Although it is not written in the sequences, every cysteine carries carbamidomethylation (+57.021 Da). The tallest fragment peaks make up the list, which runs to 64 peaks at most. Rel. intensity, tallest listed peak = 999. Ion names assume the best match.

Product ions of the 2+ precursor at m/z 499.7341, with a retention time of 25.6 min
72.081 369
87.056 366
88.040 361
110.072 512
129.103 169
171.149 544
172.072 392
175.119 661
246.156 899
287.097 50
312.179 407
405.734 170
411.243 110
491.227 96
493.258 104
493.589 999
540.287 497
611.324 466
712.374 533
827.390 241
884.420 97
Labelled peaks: 175.119 [y1 +R], 312.179 [y2 +H], 411.243 [y3 +V], 540.287 [y4 +E], 611.324 [y5 +A], 712.374 [y6 +T], 827.390 [y7 +D], 884.420 [y8 +G], 172.072 [b2 +NG], 287.097 [b3 +D], 87.056 [a1], 491.227 [precursor-NH3++], 72.081 [imm V], 88.040 [imm D], 110.072 [imm H]
Likeliest peptide: NGDTAEVHR - confident
Modified residues: none; Formula: C39H63N15O16; Theoretical neutral mass: 997.4577 Da; Precursor mass error: -4.1 ppm; Cleavages seen: 8 of 8; Measured neutral mass: 997.454 Da

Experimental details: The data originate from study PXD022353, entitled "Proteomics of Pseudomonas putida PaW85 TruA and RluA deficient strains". Sample from Pseudomonas putida KT2440. The sample: strain: PaW85 (KT2440 isogenic); material: whole cells; genotype: truA deletion; medium: M9 glucose + casamino acids; time: mid-log phase. Enzymatic digestion was performed using trypsin. What were the spectra measured on? LTQ Orbitrap XL.